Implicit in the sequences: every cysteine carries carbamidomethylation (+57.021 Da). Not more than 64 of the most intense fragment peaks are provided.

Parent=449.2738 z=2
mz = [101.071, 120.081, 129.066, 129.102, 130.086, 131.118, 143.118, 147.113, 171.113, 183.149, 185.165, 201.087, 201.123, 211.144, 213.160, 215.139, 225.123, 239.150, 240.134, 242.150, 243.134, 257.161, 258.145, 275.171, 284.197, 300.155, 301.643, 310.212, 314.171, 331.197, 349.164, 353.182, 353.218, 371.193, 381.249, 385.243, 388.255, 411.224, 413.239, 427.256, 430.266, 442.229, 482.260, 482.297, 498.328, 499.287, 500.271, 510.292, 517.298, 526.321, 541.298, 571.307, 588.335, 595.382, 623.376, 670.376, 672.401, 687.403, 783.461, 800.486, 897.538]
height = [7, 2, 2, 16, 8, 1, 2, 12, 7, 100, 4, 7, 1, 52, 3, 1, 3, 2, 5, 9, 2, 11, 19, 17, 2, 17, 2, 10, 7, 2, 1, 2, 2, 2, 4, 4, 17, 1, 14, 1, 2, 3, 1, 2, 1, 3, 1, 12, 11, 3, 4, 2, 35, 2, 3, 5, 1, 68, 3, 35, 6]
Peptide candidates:
* PLVAELQK [confident, 99%]
Modified residues: none; Molecular formula: C41H72N10O12; Error: -0.1 ppm; Intensity explained: 93%; Cleavages seen: 7 of 7; Precursor neutral mass: 896.533 Da; Cleavage: one end was not made by the enzyme; Order not shown by the fragments: none
Labelled peaks: 147.113 (y1); 275.171 (y2); 388.255 (y3); 517.298 (y4); 588.335 (y5); 687.403 (y6); 800.486 (y7); 211.144 (b2); 310.212 (b3); 381.249 (b4); 510.292 (b5); 623.376 (b6); 129.102 (y1-H2O); 130.086 (y1-NH3); 257.161 (y2-H2O); 258.145 (y2-NH3); 499.287 (y4-H2O); 500.271 (y4-NH3); 571.307 (y5-NH3); 670.376 (y6-NH3); 783.461 (y7-NH3); 183.149 (a2); 482.297 (a5); 595.382 (a6); 897.538 (parent); 143.118 (VA-CO internal); 171.113 (VA internal); 185.165 (LV-CO internal); 201.087 (AE internal); 213.160 (LV internal); 215.139 (EL-CO internal); 225.123 (EL-H2O internal); 242.150 (LQ internal); 243.134 (EL internal); 284.197 (LVA internal); 300.155 (VAE internal); 314.171 (AEL internal); 353.182 (ELQ-H2O internal); 371.193 (ELQ internal); 413.239 (LVAE internal); 442.229 (AELQ internal); 101.071 (imm(Q))

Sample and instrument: The analysed material came from Xenopus laevis. Experimental condition: material: calvaria bone (frontoparietal); time: stage NF60 (metamorphic tadpole). The proteins had been digested by trypsin. Acquired on Q Exactive HF-X. The peak lists were processed by MaxQuant, which moves fragments of known charge to their 1+ m/z.